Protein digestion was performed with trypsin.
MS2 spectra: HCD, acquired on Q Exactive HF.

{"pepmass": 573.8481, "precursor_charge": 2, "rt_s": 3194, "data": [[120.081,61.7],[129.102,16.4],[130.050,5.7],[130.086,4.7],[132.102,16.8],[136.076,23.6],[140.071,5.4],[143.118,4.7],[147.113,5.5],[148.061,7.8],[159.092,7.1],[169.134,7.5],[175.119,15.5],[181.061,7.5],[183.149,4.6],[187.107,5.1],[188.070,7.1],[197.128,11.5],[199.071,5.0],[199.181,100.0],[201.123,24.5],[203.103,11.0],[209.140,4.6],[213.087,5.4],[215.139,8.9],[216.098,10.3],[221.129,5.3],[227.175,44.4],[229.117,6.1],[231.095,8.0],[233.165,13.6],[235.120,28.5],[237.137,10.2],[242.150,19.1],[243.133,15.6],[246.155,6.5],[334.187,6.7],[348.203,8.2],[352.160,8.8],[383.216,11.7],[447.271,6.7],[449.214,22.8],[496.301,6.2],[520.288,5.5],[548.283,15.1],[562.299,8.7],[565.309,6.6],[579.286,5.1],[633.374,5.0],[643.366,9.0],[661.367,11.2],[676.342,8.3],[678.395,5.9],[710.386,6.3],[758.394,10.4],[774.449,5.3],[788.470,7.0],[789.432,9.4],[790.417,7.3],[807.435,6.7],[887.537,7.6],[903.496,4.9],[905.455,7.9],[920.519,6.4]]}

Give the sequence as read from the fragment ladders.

The precursor, m/z 573.8481 with charge state 2+, has neutral mass 1145.682 Da.

Stepping through the y ions from the C-terminus, beginning from water plus a proton (19.018):
y1 132.102: +113.084 = L/I
y(n) 710.386: +578.284 = a gap (residues unknown)
y(n) 807.435: +97.049 = P
y(n) 920.519: +113.084 = L/I
Difference between MH+ and the last y ion: 226.17 = a mass that would fit L/I + L/I

From a start of one proton (1.007), the b ions read from the N-terminal end:
b2 227.175: +226.168 = a mass that would fit L/I + L/I
b(n) 788.470: +561.295 = a gap (residues unknown)
b(n) 887.537: +99.067 = V
The gap from the last b ion to the whole peptide (MH+, less water) is 241.14, which corresponds to tentatively L/I + Q, order unknown

Across the two ladders, b 788.470 to the complement of y 710.386: 351.16 = a gap (residues unknown)
Across the two ladders, b 887.537 to the complement of y 132.102: 128.06 = Q

What the steps support is <gap 226.168>LP<gap 351.16>VQL; they leave the rest open. Read L as L or I.

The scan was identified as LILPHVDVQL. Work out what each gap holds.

226.168 = LI (calculated 226.168)
351.16 = HVD (calculated 351.154)
Calculated mass 1145.681 Da; observed 1145.682 Da.

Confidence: confident
Peak labels:
y1	132.102
a2	199.181
b2	227.175
y2-H2O	242.150
y2-NH3	243.133
internal PHV	334.187
internal LPH	348.203
internal HVD	352.160
internal LPHV	447.271
internal PHVD	449.214
internal PHVDV	548.283
internal PHVDVQ	676.342
y6	710.386
b7	788.470
y7-H2O	789.432
y7-NH3	790.417
y7	807.435
b8	887.537
y8-NH3	903.496
y8	920.519